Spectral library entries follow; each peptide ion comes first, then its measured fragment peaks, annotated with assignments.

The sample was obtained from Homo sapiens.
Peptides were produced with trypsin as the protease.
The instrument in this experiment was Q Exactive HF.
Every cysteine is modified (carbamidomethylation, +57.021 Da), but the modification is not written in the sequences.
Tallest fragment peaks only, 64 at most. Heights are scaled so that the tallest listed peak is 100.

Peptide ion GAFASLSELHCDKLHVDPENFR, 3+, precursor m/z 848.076
110.072 (29) imm. H, 115.087 (6), 120.081 (85) imm. F, 129.066 (6) b2, 129.103 (18), 136.076 (36), 147.113 (9), 159.093 (5), 169.098 (5), 173.130 (5) internal SL-CO,
175.120 (32) y1, 201.125 (5) internal SL, 207.114 (7), 209.104 (10), 219.115 (6) internal AF, 231.114 (5), 242.152 (9), 276.135 (24) b3, 280.142 (7), 288.203 (14),
396.190 (5), 434.207 (7) b5, 507.248 (5) b10 2+, 610.317 (8), 642.316 (11), 662.328 (76) y5, 733.029 (8), 756.365 (6) b14-H2O 2+, 765.370 (8) b14 2+, 777.361 (13) y6,
793.371 (5), 803.385 (5), 805.399 (7) y20 3+, 805.719 (8), 807.910 (21), 808.405 (24), 816.913 (100), 821.320 (7), 830.394 (8), 833.899 (15) b15 2+,
838.919 (6), 839.432 (5), 839.910 (16), 876.422 (13) y7, 890.441 (10) y14 2+, 954.965 (7) y15 2+, 998.477 (21) y16 2+, 1005.468 (7), 1013.481 (18) y8, 1023.489 (7),
1023.992 (15), 1024.490 (28), 1055.032 (10) y17 2+, 1098.542 (20) y18 2+, 1099.031 (19), 1126.565 (6) y9, 1134.066 (12) y19 2+, 1134.550 (12), 1183.563 (6), 1334.607 (9),
1345.641 (6), 1486.774 (5), 1529.729 (6) b14, 1534.743 (7)
Confidence in the match: 0.99